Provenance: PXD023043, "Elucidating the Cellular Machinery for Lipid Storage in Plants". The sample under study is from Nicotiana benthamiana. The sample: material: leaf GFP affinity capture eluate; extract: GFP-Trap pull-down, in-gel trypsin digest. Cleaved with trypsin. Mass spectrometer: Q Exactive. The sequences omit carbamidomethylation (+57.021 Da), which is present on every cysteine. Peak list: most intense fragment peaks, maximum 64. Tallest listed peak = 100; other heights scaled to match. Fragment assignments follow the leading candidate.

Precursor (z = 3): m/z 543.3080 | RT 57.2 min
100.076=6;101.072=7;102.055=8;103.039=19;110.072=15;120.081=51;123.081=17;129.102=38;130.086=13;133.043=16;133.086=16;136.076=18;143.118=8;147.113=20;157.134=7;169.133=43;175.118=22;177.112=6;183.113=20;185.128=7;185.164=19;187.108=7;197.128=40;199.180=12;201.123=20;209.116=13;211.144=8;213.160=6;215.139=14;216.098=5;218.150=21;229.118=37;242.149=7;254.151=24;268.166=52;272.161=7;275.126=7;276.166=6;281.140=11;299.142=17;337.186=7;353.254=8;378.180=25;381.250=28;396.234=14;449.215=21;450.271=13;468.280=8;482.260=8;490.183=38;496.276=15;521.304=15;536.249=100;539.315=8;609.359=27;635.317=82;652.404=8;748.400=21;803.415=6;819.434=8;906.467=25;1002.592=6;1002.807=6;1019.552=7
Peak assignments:
ion	m/z
y1-H2O	129.102
y1-NH3	130.086
immonium C(cam)	133.043
y1	147.113
a2	201.123
y2	218.150
b2	229.118
internal-ALS-H2O	254.151
internal-PVA	268.166
internal-ALS	272.161
y3	378.180
internal-IPVA	381.250
y4	449.215
internal-PVALS	468.280
y5	536.249
internal-PVALSA	539.315
b6	609.359
y6	635.317
y7	748.400
y8	819.434
y9	906.467
y10	1019.552
Proposed peptide: LDIPVALSALVSACAK [almost certain]
Modified residues: only the fixed ones; Elemental formula: C72H126N18O22S; Mass error: +0.4 ppm; Explained intensity: 51%; Residues the ladder does not order: L1-D2, I3-A6